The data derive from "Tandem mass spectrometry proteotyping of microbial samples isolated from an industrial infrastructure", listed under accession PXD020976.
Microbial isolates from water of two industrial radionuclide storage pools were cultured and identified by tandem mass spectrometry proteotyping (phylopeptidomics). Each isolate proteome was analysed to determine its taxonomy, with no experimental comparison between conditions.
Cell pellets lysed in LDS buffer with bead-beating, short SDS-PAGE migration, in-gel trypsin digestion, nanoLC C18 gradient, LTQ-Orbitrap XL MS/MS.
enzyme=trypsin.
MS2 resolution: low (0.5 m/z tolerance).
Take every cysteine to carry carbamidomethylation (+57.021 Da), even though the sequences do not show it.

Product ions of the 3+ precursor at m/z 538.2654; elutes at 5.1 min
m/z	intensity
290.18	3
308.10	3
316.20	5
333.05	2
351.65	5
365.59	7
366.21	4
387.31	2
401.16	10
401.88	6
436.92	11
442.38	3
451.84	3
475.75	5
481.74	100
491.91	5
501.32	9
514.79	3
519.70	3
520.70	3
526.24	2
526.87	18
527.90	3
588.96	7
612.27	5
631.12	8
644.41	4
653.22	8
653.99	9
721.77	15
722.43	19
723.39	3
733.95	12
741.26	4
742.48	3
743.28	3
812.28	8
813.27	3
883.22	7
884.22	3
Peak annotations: b3 (308.10) | y3 (333.05) | b8^2+ (401.16) | b9^2+ or b4 (436.92) | y14^3+ (481.74) | b10^2+ (501.32) | y6 (612.27) | b6 (631.12) | y13^2+ (653.22) | y14^2+ (721.77) | b15^2+ (733.95) | y7 (741.26) | y8 (812.28) | y8 iso1 (813.27) | y9 (883.22) | y9 iso1 (884.22)
Putative peptide: AVHEGHVAAEAAHGEK, high
Mods: none | Elemental formula: C68H105N23O23 | Theoretical neutral mass: 1611.7754 Da | Intensity explained: 63% | Cleavages seen: 9 of 15 | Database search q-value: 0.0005 | Source protein: Dihydrolipoyl dehydrogenase (lpdA, A0A2N4TLG3) | Position in protein: 445-460 | Measured neutral mass: 1611.774 Da